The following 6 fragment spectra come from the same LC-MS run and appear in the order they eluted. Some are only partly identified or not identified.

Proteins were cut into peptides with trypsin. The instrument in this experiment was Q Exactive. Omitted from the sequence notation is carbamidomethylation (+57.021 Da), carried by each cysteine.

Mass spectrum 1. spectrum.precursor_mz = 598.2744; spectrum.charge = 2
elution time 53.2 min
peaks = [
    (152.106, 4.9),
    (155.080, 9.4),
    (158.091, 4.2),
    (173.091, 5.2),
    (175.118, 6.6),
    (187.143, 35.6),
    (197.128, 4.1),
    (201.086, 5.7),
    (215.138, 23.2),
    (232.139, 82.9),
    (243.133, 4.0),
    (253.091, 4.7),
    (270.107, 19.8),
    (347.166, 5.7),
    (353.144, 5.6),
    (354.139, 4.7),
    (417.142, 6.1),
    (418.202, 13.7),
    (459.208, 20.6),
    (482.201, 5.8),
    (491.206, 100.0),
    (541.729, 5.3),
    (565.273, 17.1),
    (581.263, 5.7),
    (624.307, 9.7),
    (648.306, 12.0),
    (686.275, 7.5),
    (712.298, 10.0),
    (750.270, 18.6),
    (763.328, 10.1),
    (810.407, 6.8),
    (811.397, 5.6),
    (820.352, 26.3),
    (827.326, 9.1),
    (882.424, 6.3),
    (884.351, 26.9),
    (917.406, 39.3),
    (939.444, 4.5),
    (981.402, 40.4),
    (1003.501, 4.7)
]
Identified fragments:
y1 +R 175.118
y2 +G 232.139
y3 +D 347.166
y5 +FS 581.263
y6 +M 712.298
y7 +D 827.326
y8 +G 884.351
y9 +P 981.402
y9++ 491.206
y10++ +T 541.729
b2 +LT 215.138
y1-NH3 158.091
y9-H2O++ 482.201
b2-H2O 197.128
a2 187.143
internal-PG 155.080
internal-PGD 270.107
Candidates, best first:
- LTPGDMFSDGR (75%)

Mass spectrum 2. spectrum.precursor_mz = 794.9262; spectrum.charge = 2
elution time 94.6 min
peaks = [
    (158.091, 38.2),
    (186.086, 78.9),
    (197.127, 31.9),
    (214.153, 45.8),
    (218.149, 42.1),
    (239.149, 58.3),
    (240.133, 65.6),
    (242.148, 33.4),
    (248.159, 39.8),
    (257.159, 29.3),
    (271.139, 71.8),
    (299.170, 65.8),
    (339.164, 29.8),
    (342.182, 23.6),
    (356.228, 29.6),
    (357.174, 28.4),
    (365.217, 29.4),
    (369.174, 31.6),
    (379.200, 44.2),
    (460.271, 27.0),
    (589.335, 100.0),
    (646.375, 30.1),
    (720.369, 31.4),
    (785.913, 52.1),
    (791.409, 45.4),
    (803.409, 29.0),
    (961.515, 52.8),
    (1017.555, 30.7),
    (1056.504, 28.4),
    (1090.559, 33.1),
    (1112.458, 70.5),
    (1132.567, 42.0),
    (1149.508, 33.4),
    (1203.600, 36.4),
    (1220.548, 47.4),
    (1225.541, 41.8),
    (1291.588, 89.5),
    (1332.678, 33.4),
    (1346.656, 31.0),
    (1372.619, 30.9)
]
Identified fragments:
y2 +TK 248.159
y3 +M 379.200
y5 +PI 589.335
y6 +M 720.369
y7 +A 791.409
y12 1332.678
b2 +QK 257.159
b2-H2O 239.149
b2-NH3 240.133
parent-H2O++ 785.913
internal-MPI 342.182
Candidates, best first:
- QKALEQ(deam)VAMPIMTK (75%)

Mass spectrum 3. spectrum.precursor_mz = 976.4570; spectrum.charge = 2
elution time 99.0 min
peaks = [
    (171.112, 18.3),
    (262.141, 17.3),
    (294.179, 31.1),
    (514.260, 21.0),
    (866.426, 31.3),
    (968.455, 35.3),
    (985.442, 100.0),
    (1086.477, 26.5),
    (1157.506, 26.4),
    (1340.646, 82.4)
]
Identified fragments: -
Candidates, best first: no peptide assigned

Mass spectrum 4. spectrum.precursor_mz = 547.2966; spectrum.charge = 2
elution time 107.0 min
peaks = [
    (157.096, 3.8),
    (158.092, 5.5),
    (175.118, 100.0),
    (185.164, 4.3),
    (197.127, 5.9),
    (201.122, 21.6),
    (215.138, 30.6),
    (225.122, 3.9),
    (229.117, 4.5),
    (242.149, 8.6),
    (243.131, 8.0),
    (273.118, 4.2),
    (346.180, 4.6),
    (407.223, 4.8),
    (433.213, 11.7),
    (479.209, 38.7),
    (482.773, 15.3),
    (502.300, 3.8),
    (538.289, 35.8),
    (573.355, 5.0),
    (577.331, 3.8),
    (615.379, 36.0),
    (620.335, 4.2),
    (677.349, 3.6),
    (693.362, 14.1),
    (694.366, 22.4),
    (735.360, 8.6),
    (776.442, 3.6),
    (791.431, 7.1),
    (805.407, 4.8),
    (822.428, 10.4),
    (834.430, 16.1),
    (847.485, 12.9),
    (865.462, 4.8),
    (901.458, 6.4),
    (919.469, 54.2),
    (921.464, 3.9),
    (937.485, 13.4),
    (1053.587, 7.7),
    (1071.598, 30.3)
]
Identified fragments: -
Candidates, best first: unknown

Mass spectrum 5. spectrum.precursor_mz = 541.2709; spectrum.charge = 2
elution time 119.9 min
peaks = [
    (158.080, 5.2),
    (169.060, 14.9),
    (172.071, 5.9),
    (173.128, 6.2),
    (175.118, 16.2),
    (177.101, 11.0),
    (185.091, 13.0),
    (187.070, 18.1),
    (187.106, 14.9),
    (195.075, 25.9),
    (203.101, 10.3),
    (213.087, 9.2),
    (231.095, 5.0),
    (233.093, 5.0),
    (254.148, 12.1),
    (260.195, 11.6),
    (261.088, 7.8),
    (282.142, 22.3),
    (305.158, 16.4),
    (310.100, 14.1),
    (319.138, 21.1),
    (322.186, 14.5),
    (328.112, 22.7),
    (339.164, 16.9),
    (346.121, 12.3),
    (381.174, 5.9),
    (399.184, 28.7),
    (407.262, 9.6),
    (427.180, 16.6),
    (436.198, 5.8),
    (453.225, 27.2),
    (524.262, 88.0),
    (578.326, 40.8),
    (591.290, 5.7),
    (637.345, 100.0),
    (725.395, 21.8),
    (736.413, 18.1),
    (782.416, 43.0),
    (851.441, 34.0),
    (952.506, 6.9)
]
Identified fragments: -
Candidates, best first: unidentified

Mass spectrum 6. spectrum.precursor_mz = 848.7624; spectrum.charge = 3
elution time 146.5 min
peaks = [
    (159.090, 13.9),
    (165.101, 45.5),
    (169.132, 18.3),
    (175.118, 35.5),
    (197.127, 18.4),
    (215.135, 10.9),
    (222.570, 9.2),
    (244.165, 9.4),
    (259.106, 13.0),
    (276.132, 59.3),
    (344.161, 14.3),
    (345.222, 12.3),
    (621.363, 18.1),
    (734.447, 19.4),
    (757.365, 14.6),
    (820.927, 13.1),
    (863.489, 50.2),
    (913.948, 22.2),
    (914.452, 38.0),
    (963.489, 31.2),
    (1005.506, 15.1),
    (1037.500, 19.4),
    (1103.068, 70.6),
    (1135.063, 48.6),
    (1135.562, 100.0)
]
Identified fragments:
y1 +R 175.118
y3 +GL 345.222
y5 +LY 621.363
y6 +I 734.447
y7 +E 863.489
y14++ 820.927
y16++ +GE 913.948
y17++ +V 963.489
y20++ +PVM(ox) 1135.063
b2 +FQ 276.132
y20-CH4SO++ 1103.068
b2-NH3 259.106
b7-H2O 757.365
internal-PV-CO 169.132
internal-PV 197.127
internal-TI 215.135
internal-PVM(ox) 344.161
y16++ iso1 914.452
y20++ iso1 1135.562
Candidates, best first:
- FQPVM(ox)VGEPSVEETIEILYGLR and a sodium ion in place of a proton (+21.982 Da), position not fixed by the fragments (40%)